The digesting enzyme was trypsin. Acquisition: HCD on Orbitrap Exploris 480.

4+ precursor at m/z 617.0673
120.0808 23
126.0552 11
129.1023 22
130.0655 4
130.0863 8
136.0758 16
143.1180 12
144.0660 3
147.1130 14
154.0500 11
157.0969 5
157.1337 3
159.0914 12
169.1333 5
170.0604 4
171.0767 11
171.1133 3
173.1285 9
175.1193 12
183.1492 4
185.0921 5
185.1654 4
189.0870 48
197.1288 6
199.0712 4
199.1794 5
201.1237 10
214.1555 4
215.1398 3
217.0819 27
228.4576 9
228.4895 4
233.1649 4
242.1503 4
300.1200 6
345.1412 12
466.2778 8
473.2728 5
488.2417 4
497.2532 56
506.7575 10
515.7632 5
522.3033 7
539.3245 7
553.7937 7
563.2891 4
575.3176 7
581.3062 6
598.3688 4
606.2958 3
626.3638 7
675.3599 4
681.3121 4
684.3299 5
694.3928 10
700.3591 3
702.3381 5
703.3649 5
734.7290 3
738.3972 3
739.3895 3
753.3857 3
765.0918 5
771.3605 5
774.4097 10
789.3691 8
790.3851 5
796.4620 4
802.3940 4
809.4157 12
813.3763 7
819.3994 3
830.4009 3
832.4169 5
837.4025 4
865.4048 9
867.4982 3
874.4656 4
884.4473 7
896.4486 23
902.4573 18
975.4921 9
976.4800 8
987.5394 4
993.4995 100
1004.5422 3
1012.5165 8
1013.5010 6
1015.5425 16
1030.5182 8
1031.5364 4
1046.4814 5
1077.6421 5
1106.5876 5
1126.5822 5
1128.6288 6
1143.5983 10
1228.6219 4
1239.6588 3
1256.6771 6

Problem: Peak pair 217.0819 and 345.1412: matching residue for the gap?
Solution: The separation is 128.0593, consistent with glutamine (Q) at residue mass 128.0586.

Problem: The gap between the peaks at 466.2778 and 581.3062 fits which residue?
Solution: Subtraction gives 115.0284, which matches the residue mass of aspartate (D) (115.0269).

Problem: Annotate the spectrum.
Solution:
mz,ion
129.1023,y1-H2O
130.0863,y1-NH3
136.0758,imm Y
147.1130,y1
157.0969,internal PS-CO
173.1285,internal IS-CO
185.0921,internal PS
189.0870,a2
197.1288,internal LT-H2O
199.0712,b2-H2O
201.1237,internal IS
214.1555,internal QL-CO
215.1398,internal LT
217.0819,b2
242.1503,internal QL
300.1200,internal PSD
345.1412,b3
466.2778,y3
497.2532,y8++
553.7937,y9++
563.2891,y4-H2O
581.3062,y4
684.3299,internal PSDIDR
694.3928,y5
809.4157,y6
813.3763,b7-NH3
830.4009,b7
896.4486,y7
975.4921,y8-H2O
976.4800,y8-NH3
993.4995,y8
1046.4814,b9
1106.5876,y9

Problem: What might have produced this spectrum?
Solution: SEQLTDRSEISLLPSDIDRYK
Match confidence: near certain

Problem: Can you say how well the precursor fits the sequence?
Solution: m/z calculated: 617.0684. Resulting error: -1.8 ppm.

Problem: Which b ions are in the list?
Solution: b2, b3, b7 and b9.